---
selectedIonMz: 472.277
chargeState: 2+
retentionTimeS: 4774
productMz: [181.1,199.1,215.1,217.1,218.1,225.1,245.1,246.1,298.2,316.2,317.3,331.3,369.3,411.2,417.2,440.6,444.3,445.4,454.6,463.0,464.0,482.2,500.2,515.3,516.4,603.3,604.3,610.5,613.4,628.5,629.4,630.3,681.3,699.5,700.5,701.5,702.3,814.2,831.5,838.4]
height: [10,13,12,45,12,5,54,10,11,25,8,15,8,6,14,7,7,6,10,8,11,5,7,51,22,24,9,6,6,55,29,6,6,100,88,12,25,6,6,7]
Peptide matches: {"DEALAILAK": "99%"}
Formula: C42H74N10O14
Matched intensity: 58%
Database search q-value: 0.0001
Observed mass: 942.539 Da
Annotation: a2 at 217.1, b2 at 245.1, b3-H2O at 298.2, b3 at 316.2, y3 at 331.3, b4-H2O at 411.2, y4 at 444.3, b5-H2O at 482.2, b5 at 500.2, y5 at 515.3, y5 iso1 at 516.4, y6-H2O at 610.5, b6 at 613.4, y6 at 628.5, y6 iso1 at 629.4, y7 at 699.5

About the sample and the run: The sample comes from Homo sapiens. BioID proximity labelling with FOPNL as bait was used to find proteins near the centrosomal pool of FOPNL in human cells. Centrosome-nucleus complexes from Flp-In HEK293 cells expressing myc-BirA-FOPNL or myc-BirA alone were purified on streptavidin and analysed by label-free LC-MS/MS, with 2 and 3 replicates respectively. Sample details: strain: HEK293 Flp-In T-REx; material: centrosome-nucleus complexes; extract: streptavidin pull-down (BioID). Proteins were proteolysed with trypsin. Note that the data were acquired on Orbitrap Fusion with CID fragmentation. Expect fragment mass errors of up to 0.5 m/z.